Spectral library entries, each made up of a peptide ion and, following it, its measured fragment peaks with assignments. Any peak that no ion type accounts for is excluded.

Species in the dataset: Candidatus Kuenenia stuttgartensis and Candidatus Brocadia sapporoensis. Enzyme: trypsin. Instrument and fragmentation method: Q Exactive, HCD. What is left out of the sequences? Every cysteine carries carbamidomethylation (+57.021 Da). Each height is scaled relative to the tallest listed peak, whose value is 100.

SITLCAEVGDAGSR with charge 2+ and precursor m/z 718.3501
- 173.129: 100 (a2)
- 390.211: 76 (y4)
- 284.162: 74 (b3-H2O)
- 1021.440: 74 (y10)
- 861.410: 67 (y9)
- 201.124: 62 (b2)
- 129.103: 52 (internal VG-CO)
- 302.173: 46 (b3)
- 562.260: 43 (y6)
- 661.330: 42 (y7)
- 187.145: 41 (internal IT-CO)
- 790.373: 40 (y8)
- 133.044: 25 (imm(C(cam)))
- 175.120: 24 (y1)
- 215.140: 17 (internal IT)
- 1235.576: 17 (y12)
- 1134.528: 17 (y11)
- 361.119: 14 (internal CAE)
- 397.246: 14 (b4-H2O)
- 102.056: 12 (imm(E))
- 232.076: 11 (internal CA)
- 101.072: 11 (internal AG-CO)
- 319.174: 10 (y3)
- 197.130: 9 (internal IT-H2O)
- 274.123: 7 (internal LC)
- 772.354: 7 (y8-H2O)
- 1004.409: 7 (y10-NH3)
- 201.088: 6 (internal AE)
- 505.238: 6 (y5)
- 158.093: 6 (y1-NH3)
- 204.082: 5 (internal CA-CO)
- 183.114: 5 (b2-H2O)
- 157.098: 5 (internal VG)
- 173.093: 4 (internal AE-CO)
- 575.282: 4 (b5)
- 129.067: 4 (internal AG)
- 375.170: 4 (internal TLC)
- 244.141: 4 (y2-H2O)
Posterior probability: 99%

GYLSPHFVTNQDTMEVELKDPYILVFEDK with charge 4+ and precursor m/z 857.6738
- 193.097: 100 (a2)
- 136.075: 92 (imm(Y))
- 538.249: 46 (y4)
- 129.102: 40 (y1-H2O)
- 1123.600: 34 (y9)
- 221.091: 33 (b2)
- 262.139: 32 (y2)
- 750.401: 30 (y6)
- 235.118: 24 (internal PH)
- 637.318: 24 (y5)
- 120.081: 18 (imm(F))
- 1238.628: 15 (y10)
- 147.112: 14 (y1)
- 373.171: 13 (y3-H2O)
- 334.175: 12 (b3)
- 201.123: 12 (internal LS)
- 229.117: 12 (internal EV)
- 1366.722: 11 (y11)
- 901.453: 10 (b8)
- 374.206: 9 (internal PYI)
- 261.090: 9 (internal ME)
- 261.123: 9 (internal PY)
- 130.086: 9 (y1-NH3)
- 391.181: 9 (y3)
- 304.140: 9 (internal SPH-H2O)
- 863.485: 9 (y7)
- 242.185: 8 (internal LK)
- 285.134: 8 (internal HF)
- 233.128: 8 (internal PY-CO)
- 357.212: 7 (internal LKD)
- 487.290: 7 (internal PYIL)
- 233.095: 7 (internal TM)
- 322.150: 7 (internal SPH)
- 376.149: 7 (internal DPY)
- 257.139: 6 (internal HF-CO)
- 382.186: 6 (internal PHF)
- 358.160: 6 (internal EVE)
- 392.144: 6 (internal FED)
- 213.159: 6 (internal LV)
- 244.128: 6 (y2-H2O)
- 244.092: 5 (internal QD)
- 362.137: 5 (internal TME)
- 582.302: 5 (internal PHFVT)
- 216.097: 5 (internal TN)
- 481.254: 5 (internal PHFV)
- 185.164: 5 (internal LV-CO)
- 486.255: 5 (internal ELKD)
- 586.359: 5 (internal PYILV)
- 459.182: 5 (internal TNQD)
- 173.128: 5 (internal LS-CO)
- 247.143: 4 (internal FV)
- 802.386: 4 (b7)
- 1609.851: 4 (y13 isotope)
- 219.149: 4 (internal FV-CO)
- 205.100: 4 (internal TM-CO)
- 1002.501: 4 (b9)
- 217.081: 4 (internal DT)
- 1608.847: 4 (y13)
- 211.107: 4 (internal EV-H2O)
- 207.123: 3 (internal PH-CO)
- 435.234: 3 (internal LSPH)
- 421.207: 3 (b4)
- 1116.545: 3 (b10)
- 489.233: 3 (internal DPYI)
- 183.112: 3 (internal LS-H2O)
- 504.244: 3 (internal KDPY)
- 655.318: 3 (b6)
- 199.071: 3 (internal DT-H2O)
- 774.392: 3 (a7)
- 489.200: 3 (internal MEVE)
- 1479.808: 3 (y12)
Posterior probability: 99%

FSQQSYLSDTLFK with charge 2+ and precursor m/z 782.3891
- 120.081: 100 (imm(F))
- 129.103: 97 (y1-H2O)
- 136.076: 60 (imm(Y))
- 147.113: 34 (y1)
- 130.087: 23 (y1-NH3)
- 294.182: 20 (y2)
- 710.381: 18 (y6)
- 1073.556: 13 (y9)
- 823.462: 11 (y7)
- 986.518: 9 (y8)
- 508.315: 9 (y4)
- 207.113: 8 (a2)
- 345.157: 6 (b3-H2O)
- 276.170: 5 (y2-H2O)
- 656.330: 5 (y11-H2O^2+)
Posterior probability: 99%

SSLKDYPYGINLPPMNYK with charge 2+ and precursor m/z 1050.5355
- 749.369: 100 (y6)
- 531.282: 28 (b5)
- 652.319: 17 (y5)
- 694.344: 15 (b6)
- 147.113: 14 (y1)
- 1407.727: 13 (y12 isotope)
- 1406.723: 12 (y12)
- 545.276: 11 (internal PYGIN)
- 732.353: 11 (y6-NH3)
- 175.072: 10 (b2)
- 242.188: 10 (internal LK)
- 666.347: 9 (a6)
- 862.455: 9 (y7)
- 183.114: 9 (internal SL-H2O)
- 440.200: 8 (internal PPMN)
- 1146.618: 8 (y10)
- 270.146: 8 (b3-H2O)
- 977.488: 7 (b17^2+)
- 310.178: 7 (y2)
- 201.123: 7 (internal SL)
- 157.062: 6 (b2-H2O)
- 228.138: 6 (internal IN)
Posterior probability: 99%